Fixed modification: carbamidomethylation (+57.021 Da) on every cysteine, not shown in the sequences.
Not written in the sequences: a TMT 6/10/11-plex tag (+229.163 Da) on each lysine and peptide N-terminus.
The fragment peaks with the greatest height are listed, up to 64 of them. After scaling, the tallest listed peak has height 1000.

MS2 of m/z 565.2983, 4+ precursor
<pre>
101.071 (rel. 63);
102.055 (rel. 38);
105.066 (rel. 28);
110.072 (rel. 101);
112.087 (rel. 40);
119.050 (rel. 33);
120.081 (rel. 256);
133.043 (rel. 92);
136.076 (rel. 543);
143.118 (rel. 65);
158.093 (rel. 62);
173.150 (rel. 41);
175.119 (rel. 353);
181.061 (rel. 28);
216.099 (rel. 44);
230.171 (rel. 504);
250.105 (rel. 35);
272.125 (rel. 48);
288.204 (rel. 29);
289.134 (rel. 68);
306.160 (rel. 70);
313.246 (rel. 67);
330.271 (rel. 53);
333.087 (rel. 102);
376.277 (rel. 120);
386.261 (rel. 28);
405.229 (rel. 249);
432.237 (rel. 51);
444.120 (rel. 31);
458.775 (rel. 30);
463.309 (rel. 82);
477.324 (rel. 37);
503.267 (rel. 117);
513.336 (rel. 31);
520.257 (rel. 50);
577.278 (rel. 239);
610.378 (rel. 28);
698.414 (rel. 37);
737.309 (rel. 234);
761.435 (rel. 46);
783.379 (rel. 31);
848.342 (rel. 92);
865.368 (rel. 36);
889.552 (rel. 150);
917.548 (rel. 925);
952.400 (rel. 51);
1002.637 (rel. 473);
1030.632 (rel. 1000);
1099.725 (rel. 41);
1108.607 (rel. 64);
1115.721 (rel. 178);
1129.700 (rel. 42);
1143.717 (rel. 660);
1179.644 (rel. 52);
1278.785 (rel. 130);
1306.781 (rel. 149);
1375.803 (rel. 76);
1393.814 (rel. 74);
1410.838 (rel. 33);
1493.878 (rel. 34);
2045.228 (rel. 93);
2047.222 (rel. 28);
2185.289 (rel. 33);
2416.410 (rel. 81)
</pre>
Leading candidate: TGDGKILYSQCGDVMR
Probability correct: 0.99
Mods: only the fixed ones
Elemental formula: C90[13C]8H162N24[15N]2O30S2
Precursor error: +1.8 ppm
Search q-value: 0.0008
Source protein: Myosin light polypeptide 6 (MYL6, P60660)
Position in protein: 22-37
Measured neutral mass: 2257.164 Da
Stretches of unproven order: T1-D3, G4-K5
Annotated peaks:
<pre>
101.071 (rel. 63) imm. Q;
102.055 (rel. 38) unassigned;
105.066 (rel. 28) unassigned;
110.072 (rel. 101) unassigned;
112.087 (rel. 40) imm. R-NH3;
119.050 (rel. 33) unassigned;
120.081 (rel. 256) unassigned;
133.043 (rel. 92) imm. C(cam);
136.076 (rel. 543) imm. Y;
143.118 (rel. 65) unassigned;
158.093 (rel. 62) y1-NH3;
173.150 (rel. 41) unassigned;
175.119 (rel. 353) y1;
181.061 (rel. 28) unassigned;
216.099 (rel. 44) int(SQ);
230.171 (rel. 504) cleaved tag;
250.105 (rel. 35) unassigned;
272.125 (rel. 48) int(GDV);
288.204 (rel. 29) unassigned;
289.134 (rel. 68) y2-NH3;
306.160 (rel. 70) y2;
313.246 (rel. 67) unassigned;
330.271 (rel. 53) unassigned;
333.087 (rel. 102) int(CGD);
376.277 (rel. 120) unassigned;
386.261 (rel. 28) unassigned;
405.229 (rel. 249) y3;
432.237 (rel. 51) unassigned;
444.120 (rel. 31) unassigned;
458.775 (rel. 30) unassigned;
463.309 (rel. 82) unassigned;
477.324 (rel. 37) unassigned;
503.267 (rel. 117) b3;
513.336 (rel. 31) unassigned;
520.257 (rel. 50) y4;
577.278 (rel. 239) y5;
610.378 (rel. 28) unassigned;
698.414 (rel. 37) unassigned;
737.309 (rel. 234) y6;
761.435 (rel. 46) b10++;
783.379 (rel. 31) unassigned;
848.342 (rel. 92) y7-NH3;
865.368 (rel. 36) y7;
889.552 (rel. 150) a5;
917.548 (rel. 925) b5;
952.400 (rel. 51) y8;
1002.637 (rel. 473) a6;
1030.632 (rel. 1000) b6;
1099.725 (rel. 41) unassigned;
1108.607 (rel. 64) unassigned;
1115.721 (rel. 178) a7;
1129.700 (rel. 42) unassigned;
1143.717 (rel. 660) b7;
1179.644 (rel. 52) unassigned;
1278.785 (rel. 130) a8;
1306.781 (rel. 149) b8;
1375.803 (rel. 76) b9-H2O;
1393.814 (rel. 74) b9;
1410.838 (rel. 33) unassigned;
1493.878 (rel. 34) unassigned;
2045.228 (rel. 93) unassigned;
2047.222 (rel. 28) unassigned;
2185.289 (rel. 33) unassigned;
2416.410 (rel. 81) unassigned
</pre>

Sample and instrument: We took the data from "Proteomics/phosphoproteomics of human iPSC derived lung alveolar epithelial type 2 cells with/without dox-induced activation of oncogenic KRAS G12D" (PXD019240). Sampled organism(s): Homo sapiens. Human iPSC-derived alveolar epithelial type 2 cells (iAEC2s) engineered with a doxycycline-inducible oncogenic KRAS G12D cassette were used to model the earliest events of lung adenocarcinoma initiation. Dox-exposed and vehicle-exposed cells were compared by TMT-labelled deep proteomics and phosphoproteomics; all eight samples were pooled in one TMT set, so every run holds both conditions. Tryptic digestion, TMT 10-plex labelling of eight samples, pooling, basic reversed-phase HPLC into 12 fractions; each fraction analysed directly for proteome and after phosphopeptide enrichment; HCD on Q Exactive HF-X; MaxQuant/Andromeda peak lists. Experimental condition: strain: iPSC line with NKX2-1 GFP and SFTPC tdTomato reporters; material: iPSC-derived alveolar epithelial type 2 cells; genotype: doxycycline-inducible KRAS G12D in AAVS1; extract: whole proteome; tmt mix: doxycycline vs vehicle. The proteins had been digested by trypsin. The mass spectrometer used for acquisition was Q Exactive HF-X. Where isotope peaks gave a fragment's charge, it was converted to its singly charged m/z.